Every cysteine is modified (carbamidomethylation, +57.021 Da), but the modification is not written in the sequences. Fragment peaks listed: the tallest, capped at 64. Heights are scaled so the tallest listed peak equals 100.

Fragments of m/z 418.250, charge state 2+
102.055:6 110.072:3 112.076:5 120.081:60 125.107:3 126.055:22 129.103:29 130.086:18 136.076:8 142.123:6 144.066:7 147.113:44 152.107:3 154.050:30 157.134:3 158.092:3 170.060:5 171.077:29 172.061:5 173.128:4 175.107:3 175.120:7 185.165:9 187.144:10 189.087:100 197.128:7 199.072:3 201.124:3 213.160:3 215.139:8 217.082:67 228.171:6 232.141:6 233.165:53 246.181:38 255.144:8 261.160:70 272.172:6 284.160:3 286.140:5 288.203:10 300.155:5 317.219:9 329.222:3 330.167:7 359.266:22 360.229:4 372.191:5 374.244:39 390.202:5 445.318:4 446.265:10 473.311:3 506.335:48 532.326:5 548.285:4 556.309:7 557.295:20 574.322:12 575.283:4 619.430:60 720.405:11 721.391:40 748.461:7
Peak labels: 147.11: y(1) +K; 246.18: y(2) +V; 359.27: y(3) +L; 506.34: y(4) +F; 748.46: y(6) +EI; 217.08: b(2) +SE; 330.17: b(3) +I; 129.10: y(1)-H2O; 130.09: y(1)-NH3; 228.17: y(2)-H2O; 199.07: b(2)-H2O; 189.09: a(2); 185.17: internal-LV-CO; 213.16: internal-LV; 233.17: internal-IF-CO; 261.16: internal-IF; 360.23: internal-FLV; 372.19: internal-EIF-H2O; 374.24: internal-IFL; 390.20: internal-EIF; 473.31: internal-IFLV; 102.06: imm E; 120.08: imm F
Likeliest peptide: SEIFLVK (confidence 99%)
Share of listed intensity explained: 61%
Bond coverage: 6 of 6
Protein's organism: Trypanosoma brucei
Neutral mass: 834.485 Da
Order not shown by the fragments: none

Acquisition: The sample under study is from Trypanosoma brucei. Recorded for this sample: material: cells; time: bloodstream form. Digestion protease: trypsin. Acquisition instrument: Q Exactive. Processing: isotope clusters collapsed and converted to charge 1; other peaks left as measured.